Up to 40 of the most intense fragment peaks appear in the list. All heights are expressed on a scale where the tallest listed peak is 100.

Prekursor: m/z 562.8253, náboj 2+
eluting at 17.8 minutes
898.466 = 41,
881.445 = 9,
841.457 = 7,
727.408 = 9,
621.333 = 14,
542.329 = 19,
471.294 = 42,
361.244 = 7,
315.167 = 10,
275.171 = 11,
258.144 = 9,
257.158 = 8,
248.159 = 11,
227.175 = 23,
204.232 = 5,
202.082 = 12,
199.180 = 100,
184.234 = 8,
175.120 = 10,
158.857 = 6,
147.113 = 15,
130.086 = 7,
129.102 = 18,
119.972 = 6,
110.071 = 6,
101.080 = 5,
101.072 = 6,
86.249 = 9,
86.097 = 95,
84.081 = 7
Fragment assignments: {"199.180": "a(2)", "86.097": "Imm-L/I", "471.294": "y(4)", "898.466": "y(9)", "227.175": "b(2)", "542.329": "y(5)", "129.102": "y(1)-H2O", "147.113": "y(1)", "275.171": "y(2)", "881.445": "y(9)-NH3", "258.144": "y(2)-NH3", "727.408": "y(7)", "257.158": "y(2)-H2O", "84.081": "Imm-K-NH3", "841.457": "y(8)", "130.086": "y(1)-NH3", "101.072": "Imm-Q"}
Best hit: LIGNGQAPVQK
P(correct): 99%
Also possible: n/a
Elemental formula: C49H85N15O15
Theoretical neutral mass: 1123.6350 Da
Matched intensity: 80%
Bond coverage: 7 of 10
Taxon: Aspergillus brasiliensis
Measured neutral mass: 1123.636 Da

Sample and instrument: Species: Aspergillus brasiliensis CBS 101740. Sample conditions: strain: CBS 101740; material: conidia; treatment: pulsed light; dose: 1.24 J/cm2. Digestion: trypsin. Acquisition was done on Q Exactive HF.